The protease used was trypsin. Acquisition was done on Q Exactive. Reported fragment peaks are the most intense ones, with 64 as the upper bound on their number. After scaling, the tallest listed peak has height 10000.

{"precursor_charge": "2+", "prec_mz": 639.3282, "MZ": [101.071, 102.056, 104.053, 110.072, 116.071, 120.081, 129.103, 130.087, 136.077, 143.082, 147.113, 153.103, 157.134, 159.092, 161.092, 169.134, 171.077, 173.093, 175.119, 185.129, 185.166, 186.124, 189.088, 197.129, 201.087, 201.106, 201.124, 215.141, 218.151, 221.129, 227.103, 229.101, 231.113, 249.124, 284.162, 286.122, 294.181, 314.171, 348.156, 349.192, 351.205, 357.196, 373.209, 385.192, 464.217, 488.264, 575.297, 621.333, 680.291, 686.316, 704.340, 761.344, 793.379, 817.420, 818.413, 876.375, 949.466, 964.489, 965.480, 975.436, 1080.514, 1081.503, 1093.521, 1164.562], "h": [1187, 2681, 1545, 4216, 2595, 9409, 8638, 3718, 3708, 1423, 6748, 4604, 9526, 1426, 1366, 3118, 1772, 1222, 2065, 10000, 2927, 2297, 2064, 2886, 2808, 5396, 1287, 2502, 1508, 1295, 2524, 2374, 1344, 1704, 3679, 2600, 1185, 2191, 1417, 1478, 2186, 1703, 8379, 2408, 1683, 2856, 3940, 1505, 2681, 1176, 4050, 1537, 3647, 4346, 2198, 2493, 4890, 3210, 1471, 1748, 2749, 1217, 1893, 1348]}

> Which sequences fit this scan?
IAEFLESHGFK
Conf.: very high, 99%
Alternative assignments: none

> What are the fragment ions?
- 102.06: imm E
- 110.07: imm H
- 120.08: imm F
- 129.10: y1-H2O
- 130.09: y1-NH3
- 147.11: y1
- 157.13: a2
- 185.13: b2
- 294.18: y2
- 314.17: b3
- 348.16: int. AEF
- 351.21: y3
- 488.26: y4
- 575.30: y5
- 686.32: y6-H2O
- 704.34: y6
- 817.42: y7
- 964.49: y8
- 1093.52: y9
- 1164.56: y10

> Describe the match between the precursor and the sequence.
The error is -2.6 ppm relative to the theoretical m/z of 639.3299.